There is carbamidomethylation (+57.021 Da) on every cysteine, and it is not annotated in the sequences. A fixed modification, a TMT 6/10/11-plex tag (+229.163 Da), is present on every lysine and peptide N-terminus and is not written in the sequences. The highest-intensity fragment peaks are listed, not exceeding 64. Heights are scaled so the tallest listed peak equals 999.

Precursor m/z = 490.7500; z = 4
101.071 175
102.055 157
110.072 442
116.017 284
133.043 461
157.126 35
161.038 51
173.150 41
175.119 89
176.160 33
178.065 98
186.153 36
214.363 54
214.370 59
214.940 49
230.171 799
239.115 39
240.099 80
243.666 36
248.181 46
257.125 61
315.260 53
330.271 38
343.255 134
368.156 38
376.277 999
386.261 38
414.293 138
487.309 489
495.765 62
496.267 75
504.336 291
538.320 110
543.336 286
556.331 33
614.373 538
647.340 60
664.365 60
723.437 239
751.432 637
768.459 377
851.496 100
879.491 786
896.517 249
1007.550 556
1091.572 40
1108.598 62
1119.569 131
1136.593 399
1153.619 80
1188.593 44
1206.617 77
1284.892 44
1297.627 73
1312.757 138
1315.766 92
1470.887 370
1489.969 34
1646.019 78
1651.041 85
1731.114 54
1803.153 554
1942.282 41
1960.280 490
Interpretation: LAEAHQQECCQK
Conf.: confident
Lower-ranked matches: nothing close
Molecular formula: C75[13C]8H136N22[15N]2O26S2
Monoisotopic mass: 1958.9708 Da
Mass error: +0.0 ppm
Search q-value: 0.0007
From protein: Sorting nexin-5 (SNX5, Q9Y5X3)
Protein positions: 338-349
Taxon: Homo sapiens
Annotated peaks:
- imm Q, 101.071
- imm E, 102.055
- imm H, 110.072
- imm C(cam), 133.043
- cleaved tag, 230.171
- QQ internal, 257.125
- a1, 315.260
- b1, 343.255
- y1, 376.277
- b2, 414.293
- y2-NH3, 487.309
- b7-NH3^2, 495.765
- b7-NH3^2 iso1, 496.267
- y2, 504.336
- b3, 543.336
- b4, 614.373
- y3-NH3, 647.340
- y3, 664.365
- a5, 723.437
- b5, 751.432
- a6, 851.496
- b6, 879.491
- b7, 1007.550
- a8, 1108.598
- b8-NH3, 1119.569
- b8, 1136.593

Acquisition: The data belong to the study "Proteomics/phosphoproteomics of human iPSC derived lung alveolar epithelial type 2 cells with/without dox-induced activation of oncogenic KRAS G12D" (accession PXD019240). The sample was sourced from Homo sapiens. Experimental condition: strain: iPSC line with NKX2-1 GFP and SFTPC tdTomato reporters; material: iPSC-derived alveolar epithelial type 2 cells; genotype: doxycycline-inducible KRAS G12D in AAVS1; extract: whole proteome; tmt mix: doxycycline vs vehicle. The digestion used trypsin. These spectra were measured on Q Exactive HF-X. Peaks come from MaxQuant's processed lists, in which most multiply charged fragments are given as 1+.